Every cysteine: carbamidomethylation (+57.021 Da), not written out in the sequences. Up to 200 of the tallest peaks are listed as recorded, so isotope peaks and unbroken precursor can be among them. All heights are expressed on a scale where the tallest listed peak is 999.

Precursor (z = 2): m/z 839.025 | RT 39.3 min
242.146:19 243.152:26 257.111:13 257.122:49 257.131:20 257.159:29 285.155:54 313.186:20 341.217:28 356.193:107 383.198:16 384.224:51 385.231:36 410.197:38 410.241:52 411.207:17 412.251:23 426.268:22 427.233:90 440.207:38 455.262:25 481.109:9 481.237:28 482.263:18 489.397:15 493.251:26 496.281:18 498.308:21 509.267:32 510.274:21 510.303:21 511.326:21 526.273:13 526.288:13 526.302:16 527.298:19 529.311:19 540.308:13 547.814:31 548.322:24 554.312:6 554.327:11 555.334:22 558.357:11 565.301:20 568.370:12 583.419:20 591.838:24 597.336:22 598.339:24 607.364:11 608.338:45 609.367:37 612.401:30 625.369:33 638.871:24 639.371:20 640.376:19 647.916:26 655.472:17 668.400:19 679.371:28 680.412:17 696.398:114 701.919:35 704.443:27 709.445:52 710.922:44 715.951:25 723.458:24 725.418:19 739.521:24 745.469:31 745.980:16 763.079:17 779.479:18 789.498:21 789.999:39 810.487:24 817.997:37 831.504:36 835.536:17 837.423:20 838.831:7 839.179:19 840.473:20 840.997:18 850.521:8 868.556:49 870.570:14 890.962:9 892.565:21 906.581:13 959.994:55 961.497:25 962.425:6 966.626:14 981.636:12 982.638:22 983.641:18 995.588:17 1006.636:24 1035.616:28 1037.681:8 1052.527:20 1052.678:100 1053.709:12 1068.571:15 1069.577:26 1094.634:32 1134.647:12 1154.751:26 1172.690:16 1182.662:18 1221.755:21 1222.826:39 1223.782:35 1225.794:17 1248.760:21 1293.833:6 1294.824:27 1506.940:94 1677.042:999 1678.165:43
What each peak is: y5 at 583.419; y6 at 739.521; y7 at 868.556; y8 at 981.636; y9 at 1052.678; y12 at 1293.833; y13++ at 704.443; y14 at 1506.940; y15++ at 789.498; b4 at 384.224; b5 at 455.262; b6 at 526.302; b7 at 625.369; b8 at 696.398; b11 at 1094.634; b11++ at 547.814; b14++ at 709.445; y14-NH3++ at 745.469; b6-NH3 at 509.267; b7-H2O at 607.364; b7-NH3 at 608.338; b8-NH3 at 679.371; a6 at 498.308; parent at 1677.042; b6-NH3 iso1 at 510.274; y15++ iso1 at 789.999
Leading candidate: VAVNAAVALERPLLIK 99%
Modifications: none; Chemical formula: C77H137N21O20; Monoisotopic mass: 1676.0349 Da; Share of listed intensity explained: 45%; Cleavages seen: 12 of 15; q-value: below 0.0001; Source protein: ATP-dependent protease subunit (CCNA_01522, A0A0H3C7K1); Protein positions: 19-34; Species: Caulobacter vibrioides; Measured neutral mass: 1676.035 Da; Order taken from the database: P12-L14, I15-K16

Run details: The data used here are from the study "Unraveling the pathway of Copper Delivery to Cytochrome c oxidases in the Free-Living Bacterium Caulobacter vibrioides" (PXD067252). The analysed material came from Caulobacter vibrioides NA1000. Conditions of this sample: strain: NA1000; material: whole cells. Proteins were subjected to digestion with trypsin. What were the spectra measured on? timsTOF Pro.